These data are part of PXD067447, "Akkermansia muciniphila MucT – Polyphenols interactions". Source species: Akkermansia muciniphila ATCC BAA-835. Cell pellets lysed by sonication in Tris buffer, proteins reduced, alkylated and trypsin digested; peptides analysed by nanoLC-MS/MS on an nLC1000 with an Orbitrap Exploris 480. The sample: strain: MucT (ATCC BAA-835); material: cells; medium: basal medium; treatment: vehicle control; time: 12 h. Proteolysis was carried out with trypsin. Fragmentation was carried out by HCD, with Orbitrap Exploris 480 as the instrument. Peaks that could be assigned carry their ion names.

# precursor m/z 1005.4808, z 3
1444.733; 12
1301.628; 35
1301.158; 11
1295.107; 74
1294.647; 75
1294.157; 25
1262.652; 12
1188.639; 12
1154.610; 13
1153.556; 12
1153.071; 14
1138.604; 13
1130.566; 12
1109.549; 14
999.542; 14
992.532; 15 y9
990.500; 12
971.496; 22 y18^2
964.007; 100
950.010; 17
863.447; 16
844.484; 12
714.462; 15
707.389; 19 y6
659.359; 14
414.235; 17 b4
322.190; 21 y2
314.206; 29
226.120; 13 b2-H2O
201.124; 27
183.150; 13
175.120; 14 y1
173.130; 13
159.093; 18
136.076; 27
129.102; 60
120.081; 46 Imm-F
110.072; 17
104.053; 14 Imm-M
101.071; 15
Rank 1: DKVAPMAMNDPMGIVSSFMDAVAKADFR
P(correct): 0.60
Alternatives: none close
Precursor neutral mass: 3013.421 Da